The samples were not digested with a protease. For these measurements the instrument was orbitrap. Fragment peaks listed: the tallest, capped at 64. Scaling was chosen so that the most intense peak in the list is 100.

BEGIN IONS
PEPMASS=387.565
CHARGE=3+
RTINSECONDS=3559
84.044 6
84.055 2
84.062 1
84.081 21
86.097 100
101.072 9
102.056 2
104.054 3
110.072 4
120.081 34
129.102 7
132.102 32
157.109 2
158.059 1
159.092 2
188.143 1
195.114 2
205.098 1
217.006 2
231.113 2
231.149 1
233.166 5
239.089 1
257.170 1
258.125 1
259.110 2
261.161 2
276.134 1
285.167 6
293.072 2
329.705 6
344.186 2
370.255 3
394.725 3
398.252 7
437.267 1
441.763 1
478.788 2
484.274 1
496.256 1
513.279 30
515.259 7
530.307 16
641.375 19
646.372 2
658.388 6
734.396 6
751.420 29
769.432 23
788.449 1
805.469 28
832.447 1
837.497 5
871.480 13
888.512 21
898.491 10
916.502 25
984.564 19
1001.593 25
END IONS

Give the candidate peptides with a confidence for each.
1. RQIDKQFLI, probability 99%

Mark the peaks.
- 132.102: y1
- 285.167: b2
- 398.252: b3
- 513.279: b4
- 641.375: b5
- 769.432: b6
- 916.502: b7
- 496.256: b4-NH3
- 751.420: b6-H2O
- 898.491: b7-H2O
- 257.170: a2
- 370.255: a3
- 888.512: a7
- 233.166: FL-CO internal
- 261.161: FL internal
- 276.134: QF internal
- 84.044: immonium Q-NH3
- 84.081: immonium K-NH3
- 86.097: immonium L/I
- 101.072: immonium Q
- 120.081: immonium F

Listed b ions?
b2, b3, b4, b5, b6 and b7.

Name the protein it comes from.
Tripartite motif-containing protein 2 (TRIM2, Q9C040), residues 14 to 22.

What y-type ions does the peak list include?
y1.

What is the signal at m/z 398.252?
The identity of the m/z 398.252 peak is b3: the first 3 residues (RQI), charge 1+.